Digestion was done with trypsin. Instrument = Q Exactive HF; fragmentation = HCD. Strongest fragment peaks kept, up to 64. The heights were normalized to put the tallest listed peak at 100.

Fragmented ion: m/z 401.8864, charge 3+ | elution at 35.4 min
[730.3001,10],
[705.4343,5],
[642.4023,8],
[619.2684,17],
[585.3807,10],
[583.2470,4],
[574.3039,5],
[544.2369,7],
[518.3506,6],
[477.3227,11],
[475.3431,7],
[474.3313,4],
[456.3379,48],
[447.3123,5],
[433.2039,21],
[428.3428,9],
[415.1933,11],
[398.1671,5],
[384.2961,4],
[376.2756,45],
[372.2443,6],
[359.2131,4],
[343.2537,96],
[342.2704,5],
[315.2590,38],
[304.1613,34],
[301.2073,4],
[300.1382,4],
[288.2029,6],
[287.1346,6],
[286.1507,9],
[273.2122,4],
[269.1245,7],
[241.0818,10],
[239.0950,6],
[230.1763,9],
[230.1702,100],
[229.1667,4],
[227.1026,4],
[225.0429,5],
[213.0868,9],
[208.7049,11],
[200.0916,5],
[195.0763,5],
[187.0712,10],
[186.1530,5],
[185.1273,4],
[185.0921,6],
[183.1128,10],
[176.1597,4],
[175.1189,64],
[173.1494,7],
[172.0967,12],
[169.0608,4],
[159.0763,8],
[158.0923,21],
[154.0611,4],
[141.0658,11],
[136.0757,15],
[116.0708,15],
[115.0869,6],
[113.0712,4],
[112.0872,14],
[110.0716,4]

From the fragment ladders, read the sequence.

Precursor neutral mass is 1202.637 Da (m/z 401.8864, charge state 3+).

Reading from the C-terminal end, the y series starts at water plus a proton (19.018):
y1 175.1189: +156.1011 = R
y2 304.1613: +129.0424 = E
y3 433.2039: +129.0426 = E
y ion 619.2684: +186.0645 = a gap consistent with W, or A + D, or E + G
What remains between the final y ion and the whole peptide (MH+)? 584.38 = a gap of unknown composition

b ions read from the N-terminal end; the starting point is a proton (1.007):
b1 343.2537: +342.2464 = L/I with the terminal +229.16
b2 456.3379: +113.0842 = L/I
b3 585.3807: +129.0428 = E
b4 642.4023: +57.0216 = G

The complement of y 433.2039 lies 129.05 from b 642.4023: E

The peptide [TMT6plex]-LLEGEEER is the match, with a theoretical mass of 1202.635 Da. The masses do not tell L from I, so that choice is not read from the ladders.

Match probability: 99%
Assignments:
112.09 imm R-17
158.09 y1-17
159.08 internal EG-28
169.06 internal EG-18
175.12 y1
187.07 internal EG
230.17 intact tag
286.15 y2-18
287.13 y2-17
304.16 y2
315.26 a1
343.25 b1
415.19 y3-18
428.34 a2
433.20 y3
456.34 b2
544.24 y4-18
585.38 b3
619.27 y5
642.40 b4
730.30 y6-18